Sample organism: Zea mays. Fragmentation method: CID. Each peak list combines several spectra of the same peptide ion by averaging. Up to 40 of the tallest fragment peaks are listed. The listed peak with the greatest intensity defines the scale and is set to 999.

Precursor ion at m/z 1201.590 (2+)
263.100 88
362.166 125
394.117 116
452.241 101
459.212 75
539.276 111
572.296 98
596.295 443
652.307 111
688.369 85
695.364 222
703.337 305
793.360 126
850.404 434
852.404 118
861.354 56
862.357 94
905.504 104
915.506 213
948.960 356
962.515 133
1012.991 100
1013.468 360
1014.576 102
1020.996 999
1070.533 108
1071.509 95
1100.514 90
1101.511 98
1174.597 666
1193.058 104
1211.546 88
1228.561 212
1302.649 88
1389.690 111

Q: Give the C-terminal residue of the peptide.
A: Lysine, symbol K.

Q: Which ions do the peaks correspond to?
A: 263.100 (b2), 362.166 (b3), 452.241 (y4), 459.212 (b4), 539.276 (y5), 572.296 (b5), 596.295 (y6), 652.307 (int(PLMFY)), 695.364 (y7), 703.337 (b6), 850.404 (b7), 905.504 (y9), 962.515 (y10), 1013.468 (b8), 1020.996 (y19++), 1070.533 (y20++), 1100.514 (b9), 1101.511 (b9 13C), 1174.597 (y12), 1193.058 (precursor-NH3++), 1211.546 (b10-NH3), 1228.561 (b10), 1302.649 (y13), 1389.690 (y14)

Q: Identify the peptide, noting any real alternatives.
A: DFVPLMFYSQPDGPIVGSGTFK [99%]

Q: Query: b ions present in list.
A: b2, b3, b4, b5, b6, b7, b8, b9 and b10.

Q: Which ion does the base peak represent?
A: The annotation at m/z 1020.996 is y19++, which stands for the last 19 residues (PLMFYSQPDGPIVGSGTFK), charge 2+.

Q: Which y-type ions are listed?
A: y4, y5, y6, y7, y9, y10, y12, y13, y14, y19 and y20.

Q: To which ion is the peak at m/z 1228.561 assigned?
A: Assignment for m/z 1228.561: b10, i.e. the first 10 residues (DFVPLMFYSQ), charge 1+.